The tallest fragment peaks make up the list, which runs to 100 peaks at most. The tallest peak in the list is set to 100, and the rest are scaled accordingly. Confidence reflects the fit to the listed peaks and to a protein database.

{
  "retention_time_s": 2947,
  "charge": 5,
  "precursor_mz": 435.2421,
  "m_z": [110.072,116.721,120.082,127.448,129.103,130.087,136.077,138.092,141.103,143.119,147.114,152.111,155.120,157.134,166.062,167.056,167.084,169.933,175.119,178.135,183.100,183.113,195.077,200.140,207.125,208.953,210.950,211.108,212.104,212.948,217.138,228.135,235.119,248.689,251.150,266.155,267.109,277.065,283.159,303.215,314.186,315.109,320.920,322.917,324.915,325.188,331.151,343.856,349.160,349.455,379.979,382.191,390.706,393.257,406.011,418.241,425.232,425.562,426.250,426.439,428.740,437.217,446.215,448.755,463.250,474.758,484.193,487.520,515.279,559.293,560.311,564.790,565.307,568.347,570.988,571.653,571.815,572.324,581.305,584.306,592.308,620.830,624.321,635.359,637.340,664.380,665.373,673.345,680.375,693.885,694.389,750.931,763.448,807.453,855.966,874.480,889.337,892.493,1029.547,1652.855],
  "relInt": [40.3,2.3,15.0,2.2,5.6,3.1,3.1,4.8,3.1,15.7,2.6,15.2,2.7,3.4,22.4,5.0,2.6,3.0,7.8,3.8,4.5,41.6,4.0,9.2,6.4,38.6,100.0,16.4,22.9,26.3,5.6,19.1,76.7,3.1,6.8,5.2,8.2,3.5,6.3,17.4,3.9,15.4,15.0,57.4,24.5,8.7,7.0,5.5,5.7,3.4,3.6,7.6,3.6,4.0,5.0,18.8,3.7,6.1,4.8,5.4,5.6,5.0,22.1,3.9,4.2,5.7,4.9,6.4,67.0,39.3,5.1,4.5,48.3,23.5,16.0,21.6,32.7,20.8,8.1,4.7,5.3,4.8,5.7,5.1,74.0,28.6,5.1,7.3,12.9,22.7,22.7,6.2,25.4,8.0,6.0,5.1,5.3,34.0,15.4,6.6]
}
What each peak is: 235.119: internal-PH | 637.340: y10++ | 515.279: y8++ | 565.307: y4+ | 110.072: imm. H | 892.493: y7+ | 571.815: y9++ | 664.380: y5+ | 763.448: y6+ | 212.104: internal-NP | 694.389: y11++ 13C | 693.885: y11++ | 446.215: internal-NPHP | 572.324: b10++ | 228.135: b2+ | 418.241: y3+ | 303.215: y2+ | 211.108: b2-NH3+ | 570.988: y14+++ | 1029.547: y8+ | 152.111: y2++ | 120.082: imm. F | 200.140: a2+ | 325.188: b3+ | 267.109: internal-HE | 807.453: y13++ | 382.191: internal-MLH | 673.345: b6+ | 251.150: internal-LH | 207.125: internal-PH-CO | 283.159: y4++ | 855.966: y14++ | 129.103: y1-H2O+ | 343.856: y8+++ | 874.480: y7-H2O+ | 425.232: y10+++ | 130.087: y1-NH3+ | 147.114: y1+
Possible sequences: {"LNPHPNILMLHEVVFDRK": 0.99}
Precursor mass error: +3.1 ppm
Matched intensity: 53%
Bonds covered: 16 of 17
From protein: MAPK/MAK/MRK overlapping kinase (MOK, Q9UQ07)
Location: 57-74
Species: Homo sapiens
Observed mass: 2171.174 Da
Residues the ladder does not order: L1-N2

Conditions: Biological source: Homo sapiens. Enzyme used for proteolysis: trypsin. The fragments were produced by HCD.